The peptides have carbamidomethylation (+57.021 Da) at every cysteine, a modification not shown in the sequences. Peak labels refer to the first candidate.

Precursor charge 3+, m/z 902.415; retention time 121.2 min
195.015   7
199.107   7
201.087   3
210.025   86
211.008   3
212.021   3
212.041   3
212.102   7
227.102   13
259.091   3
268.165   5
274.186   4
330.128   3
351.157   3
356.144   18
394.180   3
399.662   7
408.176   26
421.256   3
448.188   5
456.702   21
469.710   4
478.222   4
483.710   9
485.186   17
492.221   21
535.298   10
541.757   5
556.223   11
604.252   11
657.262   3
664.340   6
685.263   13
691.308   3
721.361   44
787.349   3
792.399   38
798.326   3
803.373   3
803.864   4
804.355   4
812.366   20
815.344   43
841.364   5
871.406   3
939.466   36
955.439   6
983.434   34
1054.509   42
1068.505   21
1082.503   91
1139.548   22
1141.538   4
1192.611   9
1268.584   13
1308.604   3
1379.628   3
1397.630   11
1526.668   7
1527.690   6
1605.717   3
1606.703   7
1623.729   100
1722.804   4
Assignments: y14 at 1623.73, b10 at 1082.50, y6 at 721.36, b7 at 815.34, a10 at 1054.51, y7 at 792.40, y8 at 939.47, b9 at 983.43, b7(2+) at 408.18, y10 at 1139.55, b9(2+) at 492.22, y9 at 1068.51, b8(2+) at 456.70, y14(2+) at 812.37, int PEE at 356.14, int PEEE at 485.19, y11 at 1268.58, int PEEEAE at 685.26, int PE at 227.10, int PEEEA at 556.22, y12 at 1397.63, b5 at 604.25, y4 at 535.30, b9-NH3(2+) at 483.71, int PE-CO at 199.11, b7-NH3(2+) at 399.66, int NP at 212.10, y13 at 1526.67, y14-NH3 at 1606.70, a9 at 955.44, y5 at 664.34, int PAV at 268.17, b8-NH3(2+) at 448.19, b10(2+) at 541.76, y15 at 1722.80, y2 at 274.19, y14-H2O at 1605.72, a7 at 787.35, b12 at 1308.60, int EE at 259.09, b6(2+) at 351.16, int EEA at 330.13, y12-H2O at 1379.63, y3 at 421.26, int EA at 201.09, b7-NH3 at 798.33
Best candidate: SMRDNPNPAVPEEEAEFAGENFVR
Probability: 99%
PTMs: none
Molecular formula: C115H173N33O41S
Share of listed intensity explained: 83%
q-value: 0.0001
Source protein: Pre-mRNA-splicing factor Slu7 (Slu7, Q9VAQ7)
Residues: 264-287
Measured neutral mass: 2704.223 Da
Order not shown by the fragments: S1-N5, V23-R24

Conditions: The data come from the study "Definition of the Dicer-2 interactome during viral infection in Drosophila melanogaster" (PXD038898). This one is from Drosophila melanogaster. Experimental condition: material: whole adult flies; extract: anti-GFP immunoprecipitate. Digestion enzyme: trypsin. The instrument in this experiment was Q Exactive.